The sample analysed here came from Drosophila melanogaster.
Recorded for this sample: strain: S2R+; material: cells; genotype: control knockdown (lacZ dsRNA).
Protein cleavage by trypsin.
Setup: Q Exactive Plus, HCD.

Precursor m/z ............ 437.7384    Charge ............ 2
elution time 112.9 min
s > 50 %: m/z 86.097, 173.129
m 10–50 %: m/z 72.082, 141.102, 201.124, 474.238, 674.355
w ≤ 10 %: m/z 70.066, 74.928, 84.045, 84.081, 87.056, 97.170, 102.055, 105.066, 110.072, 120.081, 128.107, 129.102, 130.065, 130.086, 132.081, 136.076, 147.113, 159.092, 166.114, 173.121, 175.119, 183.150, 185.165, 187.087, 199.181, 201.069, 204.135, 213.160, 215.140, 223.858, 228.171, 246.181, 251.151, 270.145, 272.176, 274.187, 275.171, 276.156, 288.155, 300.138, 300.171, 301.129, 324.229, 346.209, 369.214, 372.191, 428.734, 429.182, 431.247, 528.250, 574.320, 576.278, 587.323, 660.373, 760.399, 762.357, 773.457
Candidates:
- SISIC[Nethylmaleimide]VK	98%
Modifications: N-ethylmaleimide on C5; Intensity explained: 65%; Cleavages seen: 5 of 6; From protein: Protein MON2 homolog (mon2, Q9VLT1); Neutral mass: 873.462 Da; Order not fixed by the main ion series: S1-I2
Assignments: imm. V 72.082 | imm. K-NH3 84.081 | imm. L/I 86.097 | y1-H2O 129.102 | y1-NH3 130.086 | y1 147.113 | a2 173.129 | b2 201.124 | y2-H2O 228.171 | y2 246.181 | b3-H2O 270.145 | b3 288.155 | p-H2O++ 428.734 | int SIC[Nethylmaleimide] 429.182 | y3 474.238 | int SIC[Nethylmaleimide]V 528.250 | y4 587.323 | y5 674.355